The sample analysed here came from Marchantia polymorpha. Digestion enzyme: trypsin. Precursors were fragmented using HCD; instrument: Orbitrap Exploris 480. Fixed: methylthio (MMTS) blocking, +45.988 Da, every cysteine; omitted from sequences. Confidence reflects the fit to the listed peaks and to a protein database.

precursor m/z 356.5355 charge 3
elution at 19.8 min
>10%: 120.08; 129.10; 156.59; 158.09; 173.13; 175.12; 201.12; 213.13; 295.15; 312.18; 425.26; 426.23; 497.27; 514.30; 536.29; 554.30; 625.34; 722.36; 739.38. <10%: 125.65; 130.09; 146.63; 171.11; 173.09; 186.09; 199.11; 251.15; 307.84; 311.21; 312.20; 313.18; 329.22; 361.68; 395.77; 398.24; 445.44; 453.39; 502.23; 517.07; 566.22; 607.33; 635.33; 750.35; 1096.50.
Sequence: KSLNAEIHR
Estimated confidence: high
Modifications: none
Cleavages seen: 6 of 8
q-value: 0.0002
Cleavage: one end was not made by the enzyme
Fragment ions: internal-SL-28 at 173.13, y2 at 312.18, y1 at 175.12, y3 at 425.26, y6 at 739.38, y4 at 554.30, y5 at 625.34, b4-17 at 426.23, y2^2 at 156.59, internal-SL at 201.12, y6-17 at 722.36, b5-17 at 497.27, y4-18 at 536.29, b5 at 514.30, y3^2 at 213.13, y2-17 at 295.15, y1-17 at 158.09, y5^2 at 313.18, internal-NA at 186.09, b3-18 at 311.21, y5-18 at 607.33, b3-17 at 312.20, y6-17^2 at 361.68, b2-17 at 199.11, internal-IH at 251.15, b3 at 329.22